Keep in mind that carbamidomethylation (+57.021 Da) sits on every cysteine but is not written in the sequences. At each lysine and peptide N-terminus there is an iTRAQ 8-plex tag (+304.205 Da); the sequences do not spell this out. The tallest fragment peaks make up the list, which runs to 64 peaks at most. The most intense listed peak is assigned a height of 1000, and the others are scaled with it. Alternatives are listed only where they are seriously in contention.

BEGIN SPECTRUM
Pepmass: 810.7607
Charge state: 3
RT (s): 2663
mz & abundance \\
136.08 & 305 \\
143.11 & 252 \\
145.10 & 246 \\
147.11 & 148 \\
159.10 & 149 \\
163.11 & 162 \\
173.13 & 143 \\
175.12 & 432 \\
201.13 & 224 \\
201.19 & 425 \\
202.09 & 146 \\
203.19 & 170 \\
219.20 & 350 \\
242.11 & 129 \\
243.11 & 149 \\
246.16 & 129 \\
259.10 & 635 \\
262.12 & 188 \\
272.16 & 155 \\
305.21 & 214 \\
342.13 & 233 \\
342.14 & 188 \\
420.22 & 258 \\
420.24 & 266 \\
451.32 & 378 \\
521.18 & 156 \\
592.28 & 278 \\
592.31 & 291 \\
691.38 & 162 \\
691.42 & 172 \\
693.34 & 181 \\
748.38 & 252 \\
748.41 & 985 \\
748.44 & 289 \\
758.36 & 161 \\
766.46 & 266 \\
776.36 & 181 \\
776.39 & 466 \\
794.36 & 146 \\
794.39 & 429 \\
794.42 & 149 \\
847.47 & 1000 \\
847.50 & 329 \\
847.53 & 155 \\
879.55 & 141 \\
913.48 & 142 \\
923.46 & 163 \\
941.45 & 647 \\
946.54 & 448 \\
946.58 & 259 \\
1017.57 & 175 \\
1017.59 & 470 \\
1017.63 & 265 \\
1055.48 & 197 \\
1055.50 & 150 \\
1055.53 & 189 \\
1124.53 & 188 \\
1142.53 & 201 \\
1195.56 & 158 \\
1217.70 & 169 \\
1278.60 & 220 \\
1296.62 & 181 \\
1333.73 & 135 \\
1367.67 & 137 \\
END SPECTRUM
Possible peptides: {"DGDTTFNSATVAVVGANFLAR": "secure, 99%"}
Chemical formula: C99[13C]7H168N29[15N]O35
Share of listed intensity explained: 44%
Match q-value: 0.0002
Source protein: Pectinesterase (Ahy_A02g009573, A0A445EHF2)
Protein positions: 360-380
Stretches of unproven order: G2-D3, T10-V11, A16-L19
Ion assignments:
y(1)	175.12
y(2)	246.16
y(6)	691.38
y(7)	748.41
y(8)	847.47
y(9)	946.54
y(10)	1017.59
y(12)	1217.70
b(1)	420.24
b(3)	592.28
b(4)	693.34
b(5)	794.39
b(6)	941.45
b(7)	1055.50
b(8)	1142.53
b(5)-H2O	776.36
b(6)-H2O	923.46
b(8)-H2O	1124.53
b(9)-H2O	1195.56
b(10)-H2O	1296.62
internal-GAN	243.11
internal-ATV	272.16
intact tag	305.21

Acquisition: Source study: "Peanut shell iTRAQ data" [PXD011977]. The sample under study is from Arachis hypogaea. Experimental condition: run type: fraction series; material: shell; extract: high-pH reversed-phase peptide fraction; itraq channels: mixed treatment conditions. Proteolytic enzyme: trypsin. The mass spectrometer used for acquisition was TripleTOF 5600.